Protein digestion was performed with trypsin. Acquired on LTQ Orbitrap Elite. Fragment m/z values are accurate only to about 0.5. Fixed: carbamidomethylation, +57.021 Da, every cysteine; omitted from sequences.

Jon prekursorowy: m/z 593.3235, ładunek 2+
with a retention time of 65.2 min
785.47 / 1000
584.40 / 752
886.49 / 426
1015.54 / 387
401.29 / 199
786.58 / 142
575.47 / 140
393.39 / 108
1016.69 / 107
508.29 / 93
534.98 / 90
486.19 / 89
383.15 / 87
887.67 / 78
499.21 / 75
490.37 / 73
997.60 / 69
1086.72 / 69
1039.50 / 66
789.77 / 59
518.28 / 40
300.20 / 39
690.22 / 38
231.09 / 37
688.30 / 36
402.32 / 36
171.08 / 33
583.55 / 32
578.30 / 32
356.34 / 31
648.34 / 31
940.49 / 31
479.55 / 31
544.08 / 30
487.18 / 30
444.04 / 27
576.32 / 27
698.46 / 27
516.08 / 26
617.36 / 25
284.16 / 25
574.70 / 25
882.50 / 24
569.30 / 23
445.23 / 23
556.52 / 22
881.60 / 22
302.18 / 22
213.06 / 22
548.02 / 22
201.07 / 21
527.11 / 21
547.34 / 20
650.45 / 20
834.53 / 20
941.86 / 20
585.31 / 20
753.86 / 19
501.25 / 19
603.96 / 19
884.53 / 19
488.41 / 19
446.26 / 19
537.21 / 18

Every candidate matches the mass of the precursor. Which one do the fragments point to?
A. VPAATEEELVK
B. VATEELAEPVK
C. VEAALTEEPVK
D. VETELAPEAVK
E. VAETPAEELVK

(E)
b and y ions with a match: 8 for A, 10 for B, 9 for C, 6 for D and 18 for E.

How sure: almost certain, 99%
Fragment matches:
m/z 171.08: b2
m/z 300.20: b3
m/z 383.15: b4-H2O
m/z 393.39: y7(2+)
m/z 401.29: b4
m/z 402.32: b4 M+1
m/z 508.29: y9(2+)
m/z 534.98: y10-H2O(2+)
m/z 569.30: b6
m/z 584.40: prec-H2O(2+)
m/z 617.36: y5
m/z 698.46: b7
m/z 785.47: y7
m/z 786.58: y7 M+1
m/z 886.49: y8
m/z 887.67: y8 M+1
m/z 940.49: b9
m/z 997.60: y9-H2O
m/z 1015.54: y9
m/z 1016.69: y9 M+1
m/z 1039.50: b10
m/z 1086.72: y10